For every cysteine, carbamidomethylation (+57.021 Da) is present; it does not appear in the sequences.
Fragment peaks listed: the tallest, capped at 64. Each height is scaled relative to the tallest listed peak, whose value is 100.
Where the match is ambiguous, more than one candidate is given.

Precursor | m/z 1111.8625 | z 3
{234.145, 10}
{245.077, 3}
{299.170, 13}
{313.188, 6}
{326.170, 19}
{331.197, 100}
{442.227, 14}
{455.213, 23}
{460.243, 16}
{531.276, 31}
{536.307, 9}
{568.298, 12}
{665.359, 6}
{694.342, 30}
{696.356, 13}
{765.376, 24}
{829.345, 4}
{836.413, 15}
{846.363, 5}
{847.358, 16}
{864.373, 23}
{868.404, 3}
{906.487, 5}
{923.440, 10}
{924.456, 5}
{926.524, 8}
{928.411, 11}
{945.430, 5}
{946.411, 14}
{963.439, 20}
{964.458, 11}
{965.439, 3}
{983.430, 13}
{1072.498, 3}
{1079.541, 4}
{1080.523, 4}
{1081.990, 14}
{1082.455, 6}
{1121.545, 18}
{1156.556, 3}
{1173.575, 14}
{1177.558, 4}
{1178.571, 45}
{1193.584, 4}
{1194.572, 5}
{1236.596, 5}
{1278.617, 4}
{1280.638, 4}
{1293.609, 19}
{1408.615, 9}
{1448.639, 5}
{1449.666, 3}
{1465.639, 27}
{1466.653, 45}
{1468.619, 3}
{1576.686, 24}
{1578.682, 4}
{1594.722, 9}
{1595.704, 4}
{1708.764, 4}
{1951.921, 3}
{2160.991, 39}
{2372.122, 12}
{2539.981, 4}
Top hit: ALNYTN(deam)GEVPLPLDELQGDDGPTSAAYAEPSK
Match probability: 90%
Mods: deamidation on N6; Intensity explained: 76%; Backbone bonds with an ion: 16 of 31; Protein: Actin-related protein 8 (SMACR_07086, A0A8S8ZLG7); Protein positions: 73-104; Species: Sordaria macrospora; Order not fixed by the main ion series: A1-N3, Y4-E8, P10-L11, P12-Q17, P22-T23, S31-K32
Labelled peaks:
y2 +SK: 234.145
y3 +P: 331.197
y4 +E: 460.243
y5 +A: 531.276
y6 +Y: 694.342
y7 +A: 765.376
y8 +A: 836.413
y9 +S: 923.440
y11 +PT: 1121.545
y12 +G: 1178.571
y14 +DD: 1408.615
y15 +G: 1465.639
y21: 2160.991
b3 +ALN: 299.170
b8: 864.373
b9 +V: 963.439
b11 +PL: 1173.575
y3-H2O: 313.188
y4-H2O: 442.227
y16-NH3: 1576.686
y23-NH3++: 1177.558
b8-H2O: 846.363
b9-H2O: 945.430
b9-NH3: 946.411
b11-NH3: 1156.556
DE internal: 245.077
EVP internal: 326.170
PLDE internal: 455.213
PLPLD internal: 536.307
PLDEL internal: 568.298
PLDELQ internal: 696.356
y15 isotope: 1466.653

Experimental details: Source species: Sordaria macrospora. Proteins were cut into peptides with trypsin.